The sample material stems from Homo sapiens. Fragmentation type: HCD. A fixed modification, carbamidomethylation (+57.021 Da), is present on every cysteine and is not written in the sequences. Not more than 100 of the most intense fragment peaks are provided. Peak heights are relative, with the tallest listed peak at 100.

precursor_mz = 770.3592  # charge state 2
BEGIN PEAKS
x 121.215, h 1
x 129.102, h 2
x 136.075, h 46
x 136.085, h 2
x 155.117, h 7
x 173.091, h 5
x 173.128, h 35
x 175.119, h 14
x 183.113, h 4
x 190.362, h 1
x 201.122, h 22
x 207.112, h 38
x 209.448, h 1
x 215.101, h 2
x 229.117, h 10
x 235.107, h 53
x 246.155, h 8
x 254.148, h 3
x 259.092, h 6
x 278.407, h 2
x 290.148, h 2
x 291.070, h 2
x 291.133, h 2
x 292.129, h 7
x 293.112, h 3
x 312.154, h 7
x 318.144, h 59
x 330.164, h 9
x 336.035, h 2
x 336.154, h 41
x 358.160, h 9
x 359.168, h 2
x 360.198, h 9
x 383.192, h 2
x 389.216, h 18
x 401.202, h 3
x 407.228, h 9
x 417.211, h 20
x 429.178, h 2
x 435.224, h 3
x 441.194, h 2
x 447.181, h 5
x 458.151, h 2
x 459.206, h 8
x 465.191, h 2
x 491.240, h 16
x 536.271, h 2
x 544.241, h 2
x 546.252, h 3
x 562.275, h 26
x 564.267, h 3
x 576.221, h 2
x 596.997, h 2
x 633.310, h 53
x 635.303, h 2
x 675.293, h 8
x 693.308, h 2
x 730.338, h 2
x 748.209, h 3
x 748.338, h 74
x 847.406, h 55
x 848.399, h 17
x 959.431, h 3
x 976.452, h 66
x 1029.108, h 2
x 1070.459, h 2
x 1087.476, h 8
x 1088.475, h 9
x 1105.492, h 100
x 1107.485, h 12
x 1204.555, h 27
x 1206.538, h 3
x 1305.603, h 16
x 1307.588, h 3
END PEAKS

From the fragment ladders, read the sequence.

Since the precursor at m/z 770.3592 has charge 2+, its neutral mass is 1538.704 Da.

Beginning at water plus a proton (19.018), read the y ions from the C-terminus:
y1 175.119: +156.101 = R
y2 246.155: +71.036 = A
y3 360.198: +114.043 = N
y4 491.240: +131.042 = M
y5 562.275: +71.035 = A
y6 633.310: +71.035 = A
y7 748.338: +115.028 = D
y8 847.406: +99.068 = V
y9 976.452: +129.046 = E
y10 1105.492: +129.040 = E
y11 1204.555: +99.063 = V
y12 1305.603: +101.048 = T
What remains between the final y ion and the whole peptide (MH+)? 234.11 = possibly A + Y, or F + S, or H + P

We read the b series from the N-terminus, starting from a proton (1.007):
b2 235.107: +234.100 = possibly A + Y, or F + S, or H + P
b3 336.154: +101.047 = T
b4 435.224: +99.070 = V
b5 564.267: +129.043 = E
b6 693.308: +129.041 = E

Reading, N- to C-terminus: [234.100]TVEEVDAAMNAR (unresolved stretches are given as masses).

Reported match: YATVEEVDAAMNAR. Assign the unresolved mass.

YA weighs 234.100, for the gap of 234.100.
Calculated mass 1538.704 Da; observed 1538.704 Da.

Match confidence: high, 99%
Fragment ions:
  175.12 y1
  246.16 y2
  360.20 y3
  491.24 y4
  562.28 y5
  633.31 y6
  748.34 y7
  847.41 y8
  976.45 y9
  1105.49 y10
  1204.56 y11
  1305.60 y12
  235.11 b2
  336.15 b3
  435.22 b4
  564.27 b5
  693.31 b6
  730.34 y7-H2O
  959.43 y9-NH3
  1087.48 y10-H2O
  1088.48 y10-NH3
  544.24 y10-H2O++
  318.14 b3-H2O
  417.21 b4-H2O
  546.25 b5-H2O
  675.29 b6-H2O
  207.11 a2
  407.23 a4
  536.27 a5
  173.09 int AT
  173.13 int TV-CO
  183.11 int TV-H2O
  201.12 int TV
  215.10 int VD
  229.12 int VE
  259.09 int EE
  312.15 int TVE-H2O
  330.16 int TVE
  358.16 int VEE
  401.20 int ATVE
  459.21 int TVEE
  136.08 immonium Y